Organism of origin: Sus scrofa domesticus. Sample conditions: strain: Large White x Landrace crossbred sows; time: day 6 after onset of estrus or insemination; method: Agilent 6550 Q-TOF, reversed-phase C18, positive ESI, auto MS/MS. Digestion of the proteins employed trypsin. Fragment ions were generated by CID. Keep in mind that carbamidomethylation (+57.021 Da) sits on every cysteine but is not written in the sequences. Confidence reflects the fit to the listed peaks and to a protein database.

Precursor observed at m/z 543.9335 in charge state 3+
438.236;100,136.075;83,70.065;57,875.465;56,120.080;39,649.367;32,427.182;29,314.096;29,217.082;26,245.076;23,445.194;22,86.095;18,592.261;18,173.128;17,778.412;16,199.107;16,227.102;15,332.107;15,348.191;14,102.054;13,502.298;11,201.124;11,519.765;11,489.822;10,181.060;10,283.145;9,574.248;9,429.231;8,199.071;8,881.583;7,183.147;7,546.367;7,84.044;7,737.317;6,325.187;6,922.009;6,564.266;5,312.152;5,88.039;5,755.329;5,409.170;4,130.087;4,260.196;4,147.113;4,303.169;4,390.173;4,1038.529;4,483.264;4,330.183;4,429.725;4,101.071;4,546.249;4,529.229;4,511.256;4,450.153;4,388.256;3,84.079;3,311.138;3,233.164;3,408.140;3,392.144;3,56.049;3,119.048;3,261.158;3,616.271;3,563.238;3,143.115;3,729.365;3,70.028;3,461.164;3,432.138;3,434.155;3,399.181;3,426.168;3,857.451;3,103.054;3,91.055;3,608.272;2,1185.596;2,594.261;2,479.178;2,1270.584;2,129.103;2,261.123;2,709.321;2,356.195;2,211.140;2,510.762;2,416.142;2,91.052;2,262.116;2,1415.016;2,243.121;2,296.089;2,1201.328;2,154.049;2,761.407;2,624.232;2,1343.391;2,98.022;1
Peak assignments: 147.113 -> y1 +K, 260.196 -> y2 +L, 388.256 -> y3 +Q, 502.298 -> y4 +N, 649.367 -> y5 +F, 325.187 -> y5^2, 778.412 -> y6 +E, 875.465 -> y7 +P, 438.236 -> y7^2, 1038.529 -> y8 +Y, 519.765 -> y8^2, 1185.596 -> y9 +F, 245.076 -> b2 +DE, 332.107 -> b3 +S, 445.194 -> b4 +I, 592.261 -> b5 +F, 755.329 -> b6 +Y, 129.103 -> y1-18, 130.087 -> y1-17, 857.451 -> y7-18, 429.231 -> y7-18^2, 429.725 -> y7-17^2, 510.762 -> y8-18^2, 511.256 -> y8-17^2, 314.096 -> b3-18, 427.182 -> b4-18, 574.248 -> b5-18, 737.317 -> b6-18, 88.039 -> a1, 217.082 -> a2, 564.266 -> a5, 173.128 -> internal SI-28, 199.107 -> internal PE-28, 201.124 -> internal SI, 227.102 -> internal PE, 233.164 -> internal IF-28, 261.123 -> internal YP, 261.158 -> internal IF, 283.145 -> internal FY-28, 311.138 -> internal FY, 330.183 -> internal SIF-18, 348.191 -> internal SIF, 356.195 -> internal NQL, 616.271 -> internal PEFNQ, 70.065 -> imm(P), 84.044 -> imm(E-18), 84.079 -> imm(K-17), 86.095 -> imm(L/I), 101.071 -> imm(Q), 102.054 -> imm(E), 120.080 -> imm(F), 136.075 -> imm(Y)
Matches:
1) DESIFYPEFNQLK (prob. 99%)
Elemental formula: C76H108N16O24; Intensity explained: 83%; Cleavages seen: 11 of 12; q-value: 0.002